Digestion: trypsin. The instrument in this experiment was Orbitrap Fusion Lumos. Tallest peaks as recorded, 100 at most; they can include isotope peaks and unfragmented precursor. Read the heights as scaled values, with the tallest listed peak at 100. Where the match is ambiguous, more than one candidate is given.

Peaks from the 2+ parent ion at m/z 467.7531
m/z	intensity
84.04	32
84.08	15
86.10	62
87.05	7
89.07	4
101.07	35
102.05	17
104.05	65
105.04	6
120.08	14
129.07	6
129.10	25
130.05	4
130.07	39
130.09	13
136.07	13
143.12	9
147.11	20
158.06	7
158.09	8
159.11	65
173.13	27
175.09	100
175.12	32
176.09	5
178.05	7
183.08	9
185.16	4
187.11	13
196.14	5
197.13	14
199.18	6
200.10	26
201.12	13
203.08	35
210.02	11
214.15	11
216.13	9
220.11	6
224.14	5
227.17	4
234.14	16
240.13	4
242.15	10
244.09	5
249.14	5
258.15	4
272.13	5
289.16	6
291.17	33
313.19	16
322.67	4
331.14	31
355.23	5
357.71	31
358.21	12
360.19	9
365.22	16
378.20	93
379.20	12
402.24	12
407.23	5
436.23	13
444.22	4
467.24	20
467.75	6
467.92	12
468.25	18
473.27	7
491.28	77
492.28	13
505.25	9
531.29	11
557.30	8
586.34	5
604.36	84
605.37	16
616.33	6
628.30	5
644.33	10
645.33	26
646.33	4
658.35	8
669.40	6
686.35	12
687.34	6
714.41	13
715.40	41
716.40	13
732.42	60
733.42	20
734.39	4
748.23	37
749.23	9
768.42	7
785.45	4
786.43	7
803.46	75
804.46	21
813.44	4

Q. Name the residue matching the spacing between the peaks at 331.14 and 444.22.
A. The separation is 113.08, consistent with leucine or isoleucine (L/I) at residue mass 113.08.

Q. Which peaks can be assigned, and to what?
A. immonium Q-NH3 = 84.04; immonium K-NH3 = 84.08; immonium L/I = 86.10; immonium Q = 101.07; immonium M = 104.05; y1-H2O = 129.10; y1-NH3 = 130.09; y1 = 147.11; int LS-CO = 173.13; a2 = 175.09; a2+i = 176.09; int LL-CO = 199.18; int AQ = 200.10; int LS = 201.12; b2 = 203.08; int QL-CO = 214.15; y2-H2O = 216.13; int LL = 227.17; y2 = 234.14; int QL = 242.15; y3 = 291.17; int AQL = 313.19; b3 = 331.14; int QLL = 355.23; y7-H2O(2+) = 357.71; y7-H2O(2+)+i = 358.21; y4-H2O = 360.19; y4 = 378.20; y4+i = 379.20; b4 = 444.22; prec(2+) = 467.75; y5-H2O = 473.27; y5 = 491.28; y5+i = 492.28; y6 = 604.36; y6+i = 605.37; y7-H2O = 714.41; y7-NH3 = 715.40; y7-NH3+i = 716.40; y7 = 732.42; y7+i = 733.42; y8-H2O = 785.45; y8-NH3 = 786.43; y8 = 803.46; y8+i = 804.46

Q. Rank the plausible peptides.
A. MAQLLSGSK
Chance of being right: 0.99
Could also be: none

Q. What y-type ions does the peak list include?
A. y1, y2, y3, y4, y5, y6, y7 and y8.